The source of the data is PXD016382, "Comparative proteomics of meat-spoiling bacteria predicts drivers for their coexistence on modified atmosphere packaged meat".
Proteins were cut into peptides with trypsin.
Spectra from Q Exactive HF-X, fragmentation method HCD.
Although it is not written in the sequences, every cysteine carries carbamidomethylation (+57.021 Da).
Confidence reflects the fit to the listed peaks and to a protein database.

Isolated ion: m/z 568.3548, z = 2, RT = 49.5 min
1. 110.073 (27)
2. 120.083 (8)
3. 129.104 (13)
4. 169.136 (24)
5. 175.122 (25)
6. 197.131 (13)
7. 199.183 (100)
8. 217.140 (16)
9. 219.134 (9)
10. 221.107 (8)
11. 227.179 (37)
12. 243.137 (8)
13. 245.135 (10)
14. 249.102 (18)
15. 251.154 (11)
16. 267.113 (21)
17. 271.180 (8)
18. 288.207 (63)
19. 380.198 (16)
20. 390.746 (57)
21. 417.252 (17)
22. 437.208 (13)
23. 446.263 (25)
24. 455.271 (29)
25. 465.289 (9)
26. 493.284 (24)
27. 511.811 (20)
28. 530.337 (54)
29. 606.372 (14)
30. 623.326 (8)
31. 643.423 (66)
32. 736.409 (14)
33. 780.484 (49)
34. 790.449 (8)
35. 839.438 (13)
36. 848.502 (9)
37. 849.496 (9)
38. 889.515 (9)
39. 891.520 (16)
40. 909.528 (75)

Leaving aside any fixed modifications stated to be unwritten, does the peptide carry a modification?
No, nothing to report.

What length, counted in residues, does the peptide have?
9 residues.

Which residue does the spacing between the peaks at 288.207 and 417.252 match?
gap=129.045; residue=glutamate (E); residue mass=129.043

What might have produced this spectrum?
LIEHLLEIR, 0.99

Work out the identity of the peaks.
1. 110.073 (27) immonium H
2. 120.083 (8) n/a
3. 129.104 (13) n/a
4. 169.136 (24) n/a
5. 175.122 (25) y1
6. 197.131 (13) n/a
7. 199.183 (100) a2
8. 217.140 (16) n/a
9. 219.134 (9) n/a
10. 221.107 (8) n/a
11. 227.179 (37) b2
12. 243.137 (8) internal IE
13. 245.135 (10) n/a
14. 249.102 (18) internal EH-H2O
15. 251.154 (11) internal HL
16. 267.113 (21) internal EH
17. 271.180 (8) y2-NH3
18. 288.207 (63) y2
19. 380.198 (16) internal IEH
20. 390.746 (57) y6(2+)
21. 417.252 (17) y3
22. 437.208 (13) n/a
23. 446.263 (25) y7-H2O(2+)
24. 455.271 (29) y7(2+)
25. 465.289 (9) a4
26. 493.284 (24) b4
27. 511.811 (20) y8(2+)
28. 530.337 (54) y4
29. 606.372 (14) b5
30. 623.326 (8) n/a
31. 643.423 (66) y5
32. 736.409 (14) n/a
33. 780.484 (49) y6
34. 790.449 (8) n/a
35. 839.438 (13) n/a
36. 848.502 (9) b7
37. 849.496 (9) n/a
38. 889.515 (9) n/a
39. 891.520 (16) y7-H2O
40. 909.528 (75) y7

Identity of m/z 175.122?
For m/z 175.122, the assignment is y1: the last residue (R), charge 1+.

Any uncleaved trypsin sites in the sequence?
Missed sites: 0.

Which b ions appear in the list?
b2, b4, b5 and b7.